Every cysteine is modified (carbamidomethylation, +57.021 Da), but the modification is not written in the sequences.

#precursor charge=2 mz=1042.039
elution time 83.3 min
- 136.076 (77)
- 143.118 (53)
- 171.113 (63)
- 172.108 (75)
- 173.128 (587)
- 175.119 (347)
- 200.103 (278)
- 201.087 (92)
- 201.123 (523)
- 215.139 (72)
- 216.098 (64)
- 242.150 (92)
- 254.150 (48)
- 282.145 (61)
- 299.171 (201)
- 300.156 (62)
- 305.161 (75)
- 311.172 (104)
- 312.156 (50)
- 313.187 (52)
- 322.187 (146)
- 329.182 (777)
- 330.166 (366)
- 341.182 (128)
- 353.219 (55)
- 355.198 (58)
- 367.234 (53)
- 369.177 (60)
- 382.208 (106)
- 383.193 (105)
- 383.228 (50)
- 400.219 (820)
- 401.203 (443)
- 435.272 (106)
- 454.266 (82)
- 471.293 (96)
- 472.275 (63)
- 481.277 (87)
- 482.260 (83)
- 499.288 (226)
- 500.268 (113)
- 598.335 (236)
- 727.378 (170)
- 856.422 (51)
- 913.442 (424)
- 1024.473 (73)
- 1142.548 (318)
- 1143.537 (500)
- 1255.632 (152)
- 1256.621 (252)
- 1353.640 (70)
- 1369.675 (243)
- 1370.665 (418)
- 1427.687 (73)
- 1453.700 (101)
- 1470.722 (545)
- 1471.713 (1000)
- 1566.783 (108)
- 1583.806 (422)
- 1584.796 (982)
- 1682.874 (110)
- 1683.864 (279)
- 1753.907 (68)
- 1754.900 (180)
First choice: SLQAVITN[Deamidated]LTQGEEYLFR
ID confidence: 0.65
Also possible: SLQAVITNLTQ[Deamidated]GEEYLFR (prob. 0.35)
These differ only in where the modification sits.
Source protein: Titin (TTN, Q8WZ42)
Position in protein: 24112-24129
Observed mass: 2082.063 Da
Matched peaks for the first candidate:
mz,ion
175.119,y1
322.187,y2
435.272,y3
598.335,y4
727.378,y5
856.422,y6
913.442,y7
1142.548,y9
1255.632,y10
1370.665,y11
1471.713,y12
1584.796,y13
1683.864,y14
1754.900,y15
201.123,b2
329.182,b3
400.219,b4
499.288,b5
305.161,y2-NH3
1024.473,y8-NH3
1353.640,y11-NH3
1453.700,y12-H2O
1566.783,y13-H2O
311.172,b3-H2O
312.156,b3-NH3
382.208,b4-H2O
383.193,b4-NH3
481.277,b5-H2O
482.260,b5-NH3
173.128,a2
471.293,a5
143.118,AV-CO internal
171.113,AV internal
172.108,QA-CO internal
200.103,QA internal
215.139,IT internal
242.150,LQ internal
299.171,QAV internal
313.187,LQA internal
330.166,ITN[Deamidated] internal
136.076,imm(Y)

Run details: The sample is from Homo sapiens. The sample: clinical group: histologically normal; time: fetal; material: heart; extract: SDS-PAGE gel protein fractionation; method: gel fractionation, LTQ Orbitrap Velos; fraction: 04. Enzyme used for proteolysis: trypsin. Fragmentation: HCD.